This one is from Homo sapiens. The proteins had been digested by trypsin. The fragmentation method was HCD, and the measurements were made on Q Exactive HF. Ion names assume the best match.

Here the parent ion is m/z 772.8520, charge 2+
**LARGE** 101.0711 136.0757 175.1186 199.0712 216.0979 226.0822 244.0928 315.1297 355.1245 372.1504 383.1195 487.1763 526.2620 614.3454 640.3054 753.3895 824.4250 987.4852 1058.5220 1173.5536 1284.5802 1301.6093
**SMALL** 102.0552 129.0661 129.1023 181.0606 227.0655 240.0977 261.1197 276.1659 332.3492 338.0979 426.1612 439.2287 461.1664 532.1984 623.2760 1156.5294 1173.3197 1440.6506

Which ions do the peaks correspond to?
Q immonium = 101.0711 | E immonium = 102.0552 | Y immonium = 136.0757 | y1 = 175.1186 | a2 = 216.0979 | b2-H2O = 226.0822 | b2-NH3 = 227.0655 | b2 = 244.0928 | y2 = 276.1659 | internal QDA = 315.1297 | b3-NH3 = 355.1245 | b3 = 372.1504 | y3 = 439.2287 | b4 = 487.1763 | y4 = 526.2620 | y5-NH3 = 623.2760 | y5 = 640.3054 | y6 = 753.3895 | y7 = 824.4250 | y8 = 987.4852 | y9 = 1058.5220 | y10-NH3 = 1156.5294 | y10 = 1173.5536 | y11-NH3 = 1284.5802 | y11 = 1301.6093

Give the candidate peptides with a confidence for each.
NEQDAYAINSYTR (prob. 99%)

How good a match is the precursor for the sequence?
The calculated value is m/z 772.8524, and the resulting error is -0.6 ppm.

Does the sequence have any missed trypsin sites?
No, none.